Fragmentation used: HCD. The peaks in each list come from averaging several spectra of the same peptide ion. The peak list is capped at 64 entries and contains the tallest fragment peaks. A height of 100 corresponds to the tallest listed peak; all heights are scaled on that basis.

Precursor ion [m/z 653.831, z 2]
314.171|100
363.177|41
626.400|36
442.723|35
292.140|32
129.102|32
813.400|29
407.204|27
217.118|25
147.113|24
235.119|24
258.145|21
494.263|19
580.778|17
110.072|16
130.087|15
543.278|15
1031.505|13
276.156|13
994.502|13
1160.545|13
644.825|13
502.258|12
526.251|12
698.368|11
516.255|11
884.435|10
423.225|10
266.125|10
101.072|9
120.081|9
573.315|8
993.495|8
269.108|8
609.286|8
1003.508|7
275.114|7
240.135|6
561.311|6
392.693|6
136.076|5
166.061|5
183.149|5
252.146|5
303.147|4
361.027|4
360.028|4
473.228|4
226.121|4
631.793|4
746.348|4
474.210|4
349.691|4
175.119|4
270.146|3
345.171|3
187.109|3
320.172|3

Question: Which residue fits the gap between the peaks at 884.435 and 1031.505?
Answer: The separation is 147.070, consistent with phenylalanine (F) at residue mass 147.068.

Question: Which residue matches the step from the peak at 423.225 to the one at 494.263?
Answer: With a residue mass of 71.037, alanine (A) matches the gap of 71.038.

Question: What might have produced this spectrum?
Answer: YRQIHDAFEK (confidence 99%)

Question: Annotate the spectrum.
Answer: Q immonium 101.072, H immonium 110.072, F immonium 120.081, y_1-H2O 129.102, y_1-NH3 130.087, Y immonium 136.076, y_1 147.113, y_2-H2O 258.145, y_2 276.156, b_2-NH3 303.147, b_2 320.172, b_5 2+ 349.691, b_6 2+ 407.204, y_3 423.225, b_7 2+ 442.723, y_4 494.263, b_8 2+ 516.255, b_4 561.311, b_9 2+ 580.778, y_5 609.286, p-H2O 2+ 644.825, b_5 698.368, y_6 746.348, b_6 813.400, b_7 884.435, a_8 1003.508, b_8 1031.505, b_9 1160.545